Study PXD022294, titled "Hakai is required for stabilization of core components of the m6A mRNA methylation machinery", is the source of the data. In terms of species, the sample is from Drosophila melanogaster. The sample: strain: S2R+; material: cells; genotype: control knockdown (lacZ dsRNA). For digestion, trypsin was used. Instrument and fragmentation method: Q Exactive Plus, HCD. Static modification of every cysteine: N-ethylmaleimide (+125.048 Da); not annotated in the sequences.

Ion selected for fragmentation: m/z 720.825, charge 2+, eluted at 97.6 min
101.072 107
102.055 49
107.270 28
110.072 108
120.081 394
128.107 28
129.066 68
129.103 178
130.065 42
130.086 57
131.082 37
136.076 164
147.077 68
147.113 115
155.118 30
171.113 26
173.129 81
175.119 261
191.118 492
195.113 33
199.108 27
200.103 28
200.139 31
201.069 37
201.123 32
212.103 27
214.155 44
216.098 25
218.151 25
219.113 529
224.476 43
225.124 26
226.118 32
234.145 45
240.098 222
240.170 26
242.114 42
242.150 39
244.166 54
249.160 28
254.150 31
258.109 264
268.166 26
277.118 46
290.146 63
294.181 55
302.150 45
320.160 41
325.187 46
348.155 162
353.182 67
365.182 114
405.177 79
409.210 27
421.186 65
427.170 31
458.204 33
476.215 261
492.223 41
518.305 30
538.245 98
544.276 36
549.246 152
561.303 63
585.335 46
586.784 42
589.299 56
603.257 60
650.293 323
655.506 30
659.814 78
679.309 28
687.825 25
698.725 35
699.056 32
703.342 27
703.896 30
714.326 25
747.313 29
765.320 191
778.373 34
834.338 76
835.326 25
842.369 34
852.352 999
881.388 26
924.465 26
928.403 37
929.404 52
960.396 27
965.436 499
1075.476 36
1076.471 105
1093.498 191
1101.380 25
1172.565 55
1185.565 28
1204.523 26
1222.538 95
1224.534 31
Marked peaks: 175.12 [y_1 +R], 290.15 [y_2 +D], 421.19 [y_3 +M], 492.22 [y_4 +A], 549.25 [y_5 +G], 650.29 [y_6 +T], 765.32 [y_7 +D], 852.35 [y_8 +S], 965.44 [y_9 +I], 1093.50 [y_10 +Q], 1222.54 [y_11 +E], 219.11 [b_2 +AF], 348.16 [b_3 +E], 476.22 [b_4 +Q], 589.30 [b_5 +I], 747.31 [y_7-H2O], 834.34 [y_8-H2O], 835.33 [y_8-NH3], 1075.48 [y_10-H2O], 1076.47 [y_10-NH3], 538.25 [y_10-H2O²⁺], 1204.52 [y_11-H2O], 603.26 [y_11-NH3²⁺], 458.20 [b_4-H2O], 191.12 [a_2], 320.16 [a_3], 561.30 [a_5], 129.07 [int GA], 173.13 [int IS-CO], 201.12 [int IS], 214.16 [int QI-CO], 240.10 [int EQ-H2O], 242.15 [int QI], 258.11 [int EQ], 277.12 [int FE], 405.18 [int FEQ], 101.07 [imm(Q)], 102.06 [imm(E)], 120.08 [imm(F)]
Matches:
#1 AFEQISDTGAMDR 99%
Chemical formula: C59H93N17O23S
Calculated mass: 1439.6351 Da
Share of listed intensity explained: 70%
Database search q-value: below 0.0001
Measured neutral mass: 1439.635 Da
Residues the ladder does not order: A1-F2